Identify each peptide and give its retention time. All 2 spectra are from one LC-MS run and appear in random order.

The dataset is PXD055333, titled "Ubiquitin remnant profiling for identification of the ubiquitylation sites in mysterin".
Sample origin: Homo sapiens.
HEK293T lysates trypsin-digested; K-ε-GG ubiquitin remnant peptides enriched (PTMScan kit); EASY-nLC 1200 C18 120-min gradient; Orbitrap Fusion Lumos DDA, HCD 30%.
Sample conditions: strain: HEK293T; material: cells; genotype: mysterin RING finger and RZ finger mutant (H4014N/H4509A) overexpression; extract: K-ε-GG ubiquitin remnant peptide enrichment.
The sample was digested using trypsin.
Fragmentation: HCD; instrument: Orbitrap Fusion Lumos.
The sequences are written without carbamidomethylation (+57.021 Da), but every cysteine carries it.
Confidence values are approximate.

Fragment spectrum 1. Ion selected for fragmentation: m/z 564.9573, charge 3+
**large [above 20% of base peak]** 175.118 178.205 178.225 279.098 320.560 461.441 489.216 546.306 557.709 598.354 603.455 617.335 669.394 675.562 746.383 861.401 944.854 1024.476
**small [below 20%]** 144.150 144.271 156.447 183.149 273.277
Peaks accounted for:
175.118 y1 +R
546.306 y3 +K(gg)E
617.335 y4 +A
746.383 y5 +E
861.401 y6 +D
1024.476 y7 +Y
598.354 b6
669.394 b7 +A
279.098 YD internal
Call: KVVGDVAYDEAK(gg)ER
Match probability: 0.99
Recorded at 42.8 min

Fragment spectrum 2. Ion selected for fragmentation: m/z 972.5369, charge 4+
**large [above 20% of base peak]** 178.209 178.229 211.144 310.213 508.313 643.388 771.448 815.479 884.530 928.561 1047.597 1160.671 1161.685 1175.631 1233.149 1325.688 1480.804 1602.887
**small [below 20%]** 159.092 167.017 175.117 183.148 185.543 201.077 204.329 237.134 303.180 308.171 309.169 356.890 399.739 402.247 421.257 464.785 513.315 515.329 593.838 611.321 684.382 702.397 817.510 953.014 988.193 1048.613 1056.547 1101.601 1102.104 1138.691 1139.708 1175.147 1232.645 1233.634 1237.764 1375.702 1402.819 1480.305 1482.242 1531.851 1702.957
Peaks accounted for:
175.117 y1 +R
303.180 y2 +Q
402.247 y3 +V
515.329 y4 +I
643.388 y5 +Q
771.448 y6 +Q
884.530 y7 +I
1047.597 y8 +Y
1160.671 y9 +L
1402.819 y10 +K(gg)
1531.851 y11 +E
1602.887 y12 +A
1101.601 y18²⁺
1175.147 y19²⁺ +F
1232.645 y20²⁺ +D
1325.688 y21²⁺ +W
1480.305 y24²⁺ +PLV
237.134 b2 +VH
308.171 b3 +A
421.257 b4 +L
702.397 b7 +PPS
815.479 b8 +L
928.561 b9 +I
464.785 b9²⁺
513.315 b10²⁺ +P
1138.691 b11 +L
1237.764 b12 +V
684.382 b7-H2O
183.148 LP-CO internal
211.144 LP internal
310.213 PLV internal
508.313 PPSLI internal
611.321 PLVWD internal
159.092 immonium W
1102.104 y18²⁺ isotope
1233.149 y20²⁺ isotope
1480.804 y24²⁺ isotope
Call: VHALPPSLIPLVWDFGQLSDVAEK(gg)LYIQQIVQR
Match probability: 0.99
Recorded at 121.9 min